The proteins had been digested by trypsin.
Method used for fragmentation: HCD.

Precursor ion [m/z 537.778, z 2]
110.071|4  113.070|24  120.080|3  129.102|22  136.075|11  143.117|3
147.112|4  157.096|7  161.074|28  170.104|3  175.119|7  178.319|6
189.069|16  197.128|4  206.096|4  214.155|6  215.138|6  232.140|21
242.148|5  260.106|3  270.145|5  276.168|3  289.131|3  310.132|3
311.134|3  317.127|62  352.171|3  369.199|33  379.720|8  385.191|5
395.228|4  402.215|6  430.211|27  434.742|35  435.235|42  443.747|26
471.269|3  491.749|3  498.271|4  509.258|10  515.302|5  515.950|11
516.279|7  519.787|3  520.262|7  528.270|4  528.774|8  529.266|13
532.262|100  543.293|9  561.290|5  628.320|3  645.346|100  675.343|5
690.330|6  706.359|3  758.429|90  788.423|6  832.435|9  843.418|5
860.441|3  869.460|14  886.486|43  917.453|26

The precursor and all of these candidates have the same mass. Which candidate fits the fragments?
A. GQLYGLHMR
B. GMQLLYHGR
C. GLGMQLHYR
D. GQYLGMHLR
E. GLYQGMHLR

Candidate B, GMQLLYHGR. Matched b and y ions: 1 for A, 15 for B, 2 for C, 1 for D and 1 for E.

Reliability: very strong
Ions assigned: 110.07 -> immonium H, 136.08 -> immonium Y, 161.07 -> a2, 175.12 -> y1, 189.07 -> b2, 214.16 -> internal QL-CO, 232.14 -> y2, 242.15 -> internal QL, 260.11 -> internal MQ, 289.13 -> a3, 317.13 -> b3, 352.17 -> y3-NH3, 369.20 -> y3, 379.72 -> y6²⁺, 402.22 -> a4, 430.21 -> b4, 435.24 -> y7-NH3²⁺, 443.75 -> y7²⁺, 515.30 -> a5, 528.77 -> p-H2O²⁺, 529.27 -> p-NH3²⁺, 532.26 -> y4, 543.29 -> b5, 628.32 -> y5-NH3, 645.35 -> y5, 706.36 -> b6, 758.43 -> y6, 843.42 -> b7, 869.46 -> y7-NH3, 886.49 -> y7